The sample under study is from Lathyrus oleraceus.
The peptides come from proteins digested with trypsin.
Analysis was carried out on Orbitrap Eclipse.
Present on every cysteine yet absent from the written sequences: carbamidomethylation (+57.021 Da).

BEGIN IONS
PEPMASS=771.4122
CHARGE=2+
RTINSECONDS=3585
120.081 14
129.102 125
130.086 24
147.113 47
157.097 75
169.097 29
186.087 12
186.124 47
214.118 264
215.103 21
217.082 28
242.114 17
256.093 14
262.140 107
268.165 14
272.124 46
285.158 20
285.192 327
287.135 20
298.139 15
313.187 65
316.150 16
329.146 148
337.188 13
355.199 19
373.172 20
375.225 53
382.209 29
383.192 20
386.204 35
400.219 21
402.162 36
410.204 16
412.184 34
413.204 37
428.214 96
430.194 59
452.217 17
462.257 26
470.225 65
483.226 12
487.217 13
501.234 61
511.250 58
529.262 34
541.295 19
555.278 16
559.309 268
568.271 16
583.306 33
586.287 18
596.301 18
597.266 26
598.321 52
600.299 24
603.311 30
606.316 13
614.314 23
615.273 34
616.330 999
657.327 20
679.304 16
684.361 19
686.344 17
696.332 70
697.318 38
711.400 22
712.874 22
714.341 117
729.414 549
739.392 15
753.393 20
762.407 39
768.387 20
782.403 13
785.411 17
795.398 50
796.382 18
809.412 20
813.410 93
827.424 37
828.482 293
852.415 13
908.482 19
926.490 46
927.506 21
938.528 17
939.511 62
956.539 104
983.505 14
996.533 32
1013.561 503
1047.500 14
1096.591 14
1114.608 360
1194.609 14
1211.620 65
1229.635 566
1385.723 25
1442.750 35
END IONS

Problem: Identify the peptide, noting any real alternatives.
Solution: VGGVDTGQVIGPSLDK
Reliability: confident, 99%

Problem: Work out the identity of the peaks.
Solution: 129.10 -> a2, 130.09 -> y1-17, 147.11 -> y1, 157.10 -> b2, 186.09 -> internal GQ, 186.12 -> a3, 214.12 -> b3, 215.10 -> internal VD, 217.08 -> internal DT, 242.11 -> internal GPS, 262.14 -> y2, 268.17 -> internal IGP, 272.12 -> internal GVD, 285.16 -> internal GQV, 285.19 -> a4, 287.14 -> internal TGQ, 298.14 -> internal VDT-18, 313.19 -> b4, 316.15 -> internal VDT, 329.15 -> internal GGVD, 355.20 -> internal IGPS, 373.17 -> internal GVDT, 375.23 -> y3, 386.20 -> internal TGQV, 400.22 -> a5, 402.16 -> internal DTGQ, 410.20 -> b5-18, 413.20 -> internal PSLD, 428.21 -> b5, 462.26 -> y4, 511.25 -> b6-18, 529.26 -> b6, 541.30 -> y5-18, 559.31 -> y5, 568.27 -> b7-18, 586.29 -> b7, 598.32 -> y6-18, 606.32 -> y12-18^2, 616.33 -> y6, 684.36 -> y14-18^2, 686.34 -> a8, 696.33 -> b8-18, 697.32 -> b8-17, 711.40 -> y7-18, 712.87 -> y15-18^2, 714.34 -> b8, 729.41 -> y7, 762.41 -> parent-18^2, 785.41 -> a9, 795.40 -> b9-18, 796.38 -> b9-17, 813.41 -> b9, 828.48 -> y8, 908.48 -> b10-18, 926.49 -> b10, 938.53 -> y9-18, 939.51 -> y9-17, 956.54 -> y9, 996.53 -> y10-17, 1013.56 -> y10, 1096.59 -> y11-18, 1114.61 -> y11, 1211.62 -> y12-18, 1229.64 -> y12, 1385.72 -> y14, 1442.75 -> y15

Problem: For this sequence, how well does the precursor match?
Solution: The calculated value is m/z 771.4121, and the resulting error is +0.1 ppm.

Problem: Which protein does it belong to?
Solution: GST C-terminal domain-containing protein (KIW84_061748, A0A9D4W6N9, Pisum sativum), residues 165 to 180.